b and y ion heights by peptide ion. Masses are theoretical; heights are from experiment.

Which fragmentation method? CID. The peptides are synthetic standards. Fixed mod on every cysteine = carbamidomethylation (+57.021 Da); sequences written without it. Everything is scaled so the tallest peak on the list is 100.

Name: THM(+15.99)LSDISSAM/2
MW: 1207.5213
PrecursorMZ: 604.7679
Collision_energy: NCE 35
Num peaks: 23
221.095 9 y2
239.114 2 b2
308.127 4 y3
351.150 2 b6++
386.149 2 b3
395.159 17 y4
407.692 7 b7++
451.208 7 b8++
494.724 8 b9++
499.233 8 b4
508.244 7 y5
530.242 47 b10++
586.265 100 b5
623.271 3 y6
701.292 8 b6
710.303 2 y7
814.376 38 b7
823.387 2 y8
901.408 12 b8
970.422 7 y9
988.440 12 b9
1059.478 16 b10
1107.481 1 y10

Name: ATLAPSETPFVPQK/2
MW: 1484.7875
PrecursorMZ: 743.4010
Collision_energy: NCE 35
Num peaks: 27
275.171 1 y2
286.176 11 b3
357.213 18 b4
372.224 44 y3
454.266 5 b5
471.293 2 y4
473.256 17 y8++
516.772 1 y9++
541.298 6 b6
565.298 36 y10++
600.817 25 y11++
618.361 2 y5
657.359 7 y12++
670.341 6 b7
715.414 14 y6
771.388 5 b8
816.461 10 y7
868.441 1 b9
945.504 2 y8
1015.509 4 b10
1032.536 3 y9
1114.578 59 b11
1129.589 100 y10
1200.626 11 y11
1211.631 1 b12
1313.710 1 y12
1339.689 6 b13

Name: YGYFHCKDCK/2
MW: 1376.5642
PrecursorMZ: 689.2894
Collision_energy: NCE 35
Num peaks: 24
221.092 1 b2
307.143 68 y2
355.652 1 y5++
384.155 16 b3
422.170 11 y3
424.181 3 y6++
478.708 1 b7++
497.715 14 y7++
531.224 3 b4
536.221 2 b8++
550.265 8 y4
579.247 24 y8++
607.758 18 y9++
616.237 17 b9++
668.283 29 b5
710.296 29 y5
828.313 13 b6
847.355 41 y6
956.408 21 b7
994.423 19 y7
1071.435 100 b8
1157.487 2 y8
1214.508 2 y9
1231.466 9 b9

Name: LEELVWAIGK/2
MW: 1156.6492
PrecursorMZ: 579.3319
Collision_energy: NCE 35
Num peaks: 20
204.134 17 y2
243.134 39 b2
317.218 17 y3
337.205 1 y6++
372.177 20 b3
388.255 24 y4
393.747 1 y7++
458.269 3 y8++
485.261 22 b4
522.790 5 y9++
574.335 27 y5
584.329 1 b5
673.403 46 y6
770.408 17 b6
786.487 29 y7
841.445 14 b7
915.530 100 y8
954.529 34 b8
1011.551 7 b9
1044.572 5 y9

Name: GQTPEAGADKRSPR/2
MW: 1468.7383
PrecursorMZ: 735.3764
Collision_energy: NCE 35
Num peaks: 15
272.172 2 y2
359.204 4 y3
479.265 28 y9++
543.786 1 y10++
584.267 13 b6
592.313 26 y11++
642.836 15 y12++
643.400 100 y5
712.326 4 b8
758.427 7 y6
827.353 19 b9
829.464 1 y7
957.522 7 y9
1111.549 6 b11
1295.634 2 b13